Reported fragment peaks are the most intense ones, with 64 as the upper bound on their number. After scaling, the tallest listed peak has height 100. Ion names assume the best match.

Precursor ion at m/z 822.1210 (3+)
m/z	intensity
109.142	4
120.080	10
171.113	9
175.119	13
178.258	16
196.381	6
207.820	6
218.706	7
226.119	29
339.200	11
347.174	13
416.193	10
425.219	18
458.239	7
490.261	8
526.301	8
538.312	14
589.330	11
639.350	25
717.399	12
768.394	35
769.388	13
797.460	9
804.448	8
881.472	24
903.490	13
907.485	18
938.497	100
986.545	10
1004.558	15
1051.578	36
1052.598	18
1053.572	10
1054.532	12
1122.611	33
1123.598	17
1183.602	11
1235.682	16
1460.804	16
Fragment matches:
175.119	y_1 +R
425.219	y_3 +YS
639.350	y_5 +TL
768.394	y_6 +E
881.472	y_7 +L
938.497	y_8 +G
1051.578	y_9 +L
526.301	y_9 2+
1122.611	y_10 +A
1235.682	y_11 +L
1460.804	y_13 +PQ
171.113	b_2 +AV
589.330	b_6
717.399	b_7 +Q
903.490	b_9 +SV
1004.558	b_10 +T
458.239	b_5-H2O
986.545	b_10-H2O
226.119	internal-PQ
339.200	internal-PQL
120.080	immonium F
Best candidate: AVASFLQSVTPQLALGLETLYSR
Chance of being right: 99%
Lower-ranked matches: nothing close
Mods: none
Elemental formula: C112H182N28O34
Calculated mass: 2463.3373 Da
Error: +1.6 ppm
Intensity explained: 69%
Bond coverage: 14 of 22
Precursor neutral mass: 2463.341 Da
Order taken from the database: A1-V2, A3-L6, S8-V9, P11-Q12, T19-L20, Y21-S22

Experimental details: Yeast (Saccharomyces cerevisiae) strains expressing HA-tagged Tom40 or a Tom40-18 variant were compared with a pdr5-deletion strain carrying the empty p426-ADH vector, four replicates each. The design likely probes proteins associated with the mitochondrial outer membrane translocase Tom40. Sample conditions: organism: Saccharomyces cerevisiae. Protease: trypsin. The fragments were produced by HCD.